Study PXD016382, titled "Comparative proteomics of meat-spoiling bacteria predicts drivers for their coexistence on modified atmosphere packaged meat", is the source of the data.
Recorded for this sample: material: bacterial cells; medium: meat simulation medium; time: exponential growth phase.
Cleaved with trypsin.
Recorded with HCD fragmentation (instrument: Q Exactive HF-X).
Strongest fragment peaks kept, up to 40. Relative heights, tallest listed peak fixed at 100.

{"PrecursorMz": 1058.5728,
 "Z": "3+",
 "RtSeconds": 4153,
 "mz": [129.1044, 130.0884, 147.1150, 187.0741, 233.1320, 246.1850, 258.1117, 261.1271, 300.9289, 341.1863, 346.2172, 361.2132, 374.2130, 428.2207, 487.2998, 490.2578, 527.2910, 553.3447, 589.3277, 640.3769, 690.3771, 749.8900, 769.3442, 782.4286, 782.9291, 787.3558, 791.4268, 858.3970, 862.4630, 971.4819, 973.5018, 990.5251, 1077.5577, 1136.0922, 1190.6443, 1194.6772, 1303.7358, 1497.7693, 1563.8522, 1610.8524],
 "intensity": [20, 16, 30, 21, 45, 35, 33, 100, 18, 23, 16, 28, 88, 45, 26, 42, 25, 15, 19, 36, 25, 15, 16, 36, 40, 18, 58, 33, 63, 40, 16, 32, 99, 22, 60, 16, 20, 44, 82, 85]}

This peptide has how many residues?
Its length is 30 residues.

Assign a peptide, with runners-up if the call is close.
#1 DAAADETLAISPDKVIPYILSQATTVEDVK | 99%

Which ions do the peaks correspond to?
261.1271  internal PY
1077.5577  y10
374.2130  internal IPY
1610.8524  b16
1563.8522  y14
862.4630  y8
1190.6443  y11
791.4268  y7
428.2207  internal SPDK
233.1320  internal PY-CO
1497.7693  b15
490.2578  y4
782.9291  y14(2+) M+1
971.4819  b10
782.4286  y14(2+)
246.1850  y2
258.1117  b3
858.3970  b9
990.5251  y9
147.1150  y1
361.2132  y3
487.2998  internal IPYI
690.3771  y6
341.1863  internal PDK
187.0741  b2
129.1044  y1-H2O
1303.7358  y12
589.3277  y5
787.3558  b8
130.0884  y1-NH3
769.3442  b8-H2O
973.5018  y9-NH3
553.3447  internal PDKVI

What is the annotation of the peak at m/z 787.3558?
Peak m/z 787.3558 -> b8: the first 8 residues (DAAADETL), charge 1+.

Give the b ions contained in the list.
b2, b3, b8, b9, b10, b15 and b16.

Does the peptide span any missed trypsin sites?
Count: 1. Location: after K14.